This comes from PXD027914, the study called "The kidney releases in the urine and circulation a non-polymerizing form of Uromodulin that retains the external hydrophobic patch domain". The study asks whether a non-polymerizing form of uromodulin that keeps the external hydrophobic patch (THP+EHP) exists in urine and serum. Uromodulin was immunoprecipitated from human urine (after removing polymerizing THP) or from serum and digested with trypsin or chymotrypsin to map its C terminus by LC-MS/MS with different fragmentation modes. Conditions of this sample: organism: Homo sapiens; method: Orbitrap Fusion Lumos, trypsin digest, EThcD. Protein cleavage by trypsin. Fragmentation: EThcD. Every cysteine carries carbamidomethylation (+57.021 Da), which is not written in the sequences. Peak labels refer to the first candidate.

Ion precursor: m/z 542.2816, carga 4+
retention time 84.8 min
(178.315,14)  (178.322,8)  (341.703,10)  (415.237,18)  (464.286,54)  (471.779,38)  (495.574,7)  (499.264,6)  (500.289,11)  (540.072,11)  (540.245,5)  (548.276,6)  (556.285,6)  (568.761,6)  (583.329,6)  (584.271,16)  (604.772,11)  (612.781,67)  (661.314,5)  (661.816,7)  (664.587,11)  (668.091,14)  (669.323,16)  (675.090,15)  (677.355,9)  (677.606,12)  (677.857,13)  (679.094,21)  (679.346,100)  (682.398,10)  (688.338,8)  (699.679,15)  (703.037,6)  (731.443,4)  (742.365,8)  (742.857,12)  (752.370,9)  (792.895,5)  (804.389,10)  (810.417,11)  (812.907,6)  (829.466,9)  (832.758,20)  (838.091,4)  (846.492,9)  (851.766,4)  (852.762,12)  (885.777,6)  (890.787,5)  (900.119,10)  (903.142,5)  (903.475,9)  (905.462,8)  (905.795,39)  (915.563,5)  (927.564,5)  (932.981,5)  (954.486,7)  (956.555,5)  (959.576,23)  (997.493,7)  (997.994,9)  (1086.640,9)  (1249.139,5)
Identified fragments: y9++ 584.27, y10++ +G 612.78, y11++ +L 669.32, y12++ +F 742.86, y12+++ 495.57, z10++ 604.77, z11++ +L 661.31, z17++ 997.49, b5 583.33, b6 +V 682.40, b6++ 341.70, b7 +F 829.47, b7++ 415.24, b8++ +L 471.78, b9++ +G 500.29, c7 846.49, c8 +L 959.58, c16++ 954.49, z11++ isotope 661.82, z17++ isotope 997.99
Peptide call: RNQAIVFLGWEPHPMNTR
Chance of being right: 0.90
Elemental formula: C97H148N30O25S
Calculated mass: 2165.0953 Da
Error: +0.9 ppm
Matched intensity: 35%
Cleavages seen: 7 of 17
Order taken from the database: N2-I5, W10-N16, T17-R18